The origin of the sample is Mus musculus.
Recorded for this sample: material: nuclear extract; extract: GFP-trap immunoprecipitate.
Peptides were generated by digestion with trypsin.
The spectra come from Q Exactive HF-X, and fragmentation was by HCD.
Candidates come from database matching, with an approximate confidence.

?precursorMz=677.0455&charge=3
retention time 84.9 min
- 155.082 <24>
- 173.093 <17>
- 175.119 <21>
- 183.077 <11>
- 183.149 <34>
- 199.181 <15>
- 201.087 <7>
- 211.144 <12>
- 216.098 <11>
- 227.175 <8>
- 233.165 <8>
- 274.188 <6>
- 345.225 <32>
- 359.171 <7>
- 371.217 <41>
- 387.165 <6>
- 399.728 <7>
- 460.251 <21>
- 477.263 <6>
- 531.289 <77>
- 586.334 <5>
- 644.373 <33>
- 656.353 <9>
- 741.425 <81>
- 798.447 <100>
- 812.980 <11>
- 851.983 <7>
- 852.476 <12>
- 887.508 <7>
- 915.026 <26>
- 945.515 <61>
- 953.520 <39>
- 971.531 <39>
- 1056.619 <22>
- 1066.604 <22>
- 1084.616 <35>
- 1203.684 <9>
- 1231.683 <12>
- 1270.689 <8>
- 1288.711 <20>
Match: EAGFLRPVTIFGPIADVAR
ID confidence: almost certain, 99%
Precursor error: -0.5 ppm; Matched intensity: 92%; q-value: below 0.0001; Protein's organism: Mus musculus; Residues whose order the peaks leave open: E1-A2, G3-F4, L5-T9, V17-A18
Ion assignments:
y8 798.447
y7 741.425
y5 531.289
y9 945.515
y7²⁺ 371.217
b9 971.531
b9-H2O 953.520
b10 1084.616
internal PI-CO 183.149
y6 644.373
y3 345.225
y17²⁺ 915.026
internal GP 155.082
a10 1056.619
b10-H2O 1066.604
y4 460.251
y1 175.119
b12 1288.711
a2 173.093
b8-H2O 852.476
internal PI 211.144
b11 1231.683
y15²⁺ 812.980
b2-H2O 183.077
a11 1203.684
b6-H2O 656.353
b12-H2O 1270.689
y8²⁺ 399.728
b2 201.087
b9-H2O²⁺ 477.263
b4-H2O 387.165